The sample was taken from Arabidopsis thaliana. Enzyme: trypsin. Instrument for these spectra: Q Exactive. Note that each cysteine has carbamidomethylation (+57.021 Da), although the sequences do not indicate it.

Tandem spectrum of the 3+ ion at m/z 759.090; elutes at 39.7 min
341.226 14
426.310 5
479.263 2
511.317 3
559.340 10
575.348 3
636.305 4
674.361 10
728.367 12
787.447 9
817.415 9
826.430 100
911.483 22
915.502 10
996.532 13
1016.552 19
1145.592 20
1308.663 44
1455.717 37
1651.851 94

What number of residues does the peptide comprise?
Its length is 21 residues.

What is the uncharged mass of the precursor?
The neutral mass is 2274.248 Da, from (m/z − 1.00728) × 3.

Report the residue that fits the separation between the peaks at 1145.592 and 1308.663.
The distance between the peaks is 163.071, which fits the residue mass of tyrosine (Y), 163.063.

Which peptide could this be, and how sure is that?
1. VALGIGIPVFYETQIDNAAKR (very high, 99%)

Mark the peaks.
559.340 [y5], 636.305 [int. PVFYE], 674.361 [y6], 728.367 [y12^2+], 787.447 [y7], 817.415 [y14-H2O^2+], 826.430 [y14^2+], 911.483 [y16^2+], 915.502 [y8], 996.532 [y18^2+], 1016.552 [y9], 1145.592 [y10], 1308.663 [y11], 1455.717 [y12], 1651.851 [y14]